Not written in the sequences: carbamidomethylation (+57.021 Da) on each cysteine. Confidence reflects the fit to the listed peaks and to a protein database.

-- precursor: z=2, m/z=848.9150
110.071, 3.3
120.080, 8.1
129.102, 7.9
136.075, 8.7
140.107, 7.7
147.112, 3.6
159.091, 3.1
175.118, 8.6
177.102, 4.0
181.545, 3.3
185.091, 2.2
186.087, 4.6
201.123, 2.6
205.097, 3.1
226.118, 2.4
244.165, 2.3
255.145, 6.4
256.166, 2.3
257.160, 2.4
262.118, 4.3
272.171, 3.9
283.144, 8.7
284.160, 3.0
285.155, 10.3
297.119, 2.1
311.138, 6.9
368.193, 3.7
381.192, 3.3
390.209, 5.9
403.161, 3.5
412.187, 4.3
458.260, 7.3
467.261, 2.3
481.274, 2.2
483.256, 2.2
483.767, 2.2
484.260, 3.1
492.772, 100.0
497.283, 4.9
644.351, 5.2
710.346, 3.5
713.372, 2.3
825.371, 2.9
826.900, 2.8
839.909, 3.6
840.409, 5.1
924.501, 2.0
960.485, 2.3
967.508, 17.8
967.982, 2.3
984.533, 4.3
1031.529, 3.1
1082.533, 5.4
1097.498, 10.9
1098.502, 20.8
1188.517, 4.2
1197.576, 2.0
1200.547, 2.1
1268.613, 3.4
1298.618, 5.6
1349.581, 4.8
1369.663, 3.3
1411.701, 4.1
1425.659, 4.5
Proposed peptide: YFTWDPSRFPQPR (0.99)
Formula: C81H109N21O20; Theoretical neutral mass: 1695.8158 Da; Share of listed intensity explained: 59%; Cleavages seen: 7 of 12; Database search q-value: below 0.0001; Species: Homo sapiens; Residues the ladder does not order: Y1-F2, W4-D5, P6-R8, P10-Q11
Marked peaks: 492.772 y8++, 967.508 y8-NH3, 283.144 a2, 136.075 immonium Y, 175.118 y1, 120.080 immonium F, 311.138 b2, 255.145 y2-NH3, 1082.533 y9-NH3, 644.351 y5, 840.409 p-NH3++, 497.283 y4, 1425.659 b11, 412.187 b3, 984.533 y8, 272.171 y2, 839.909 p-H2O++, 403.161 TWD internal, 1268.613 y10-NH3, 1369.663 y11-NH3, 484.260 y8-NH3++, 159.091 immonium W, 226.118 PQ internal, 713.372 PSRFPQ internal, 483.767 y8-H2O++, 185.091 PS internal, 1200.547 b9

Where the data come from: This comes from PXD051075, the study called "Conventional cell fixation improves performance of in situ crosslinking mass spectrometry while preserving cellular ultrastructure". Species listed for the study: Escherichia coli and Homo sapiens. Sample details: strain: A549; material: cells; treatment: 4% formaldehyde fixation; dose: 1 mM labeling reagent; time: 30 min labeling; medium: Ham's F-12K with 10% FBS. Proteins were proteolysed with trypsin. Fragmentation was carried out by HCD, with Orbitrap Eclipse as the instrument.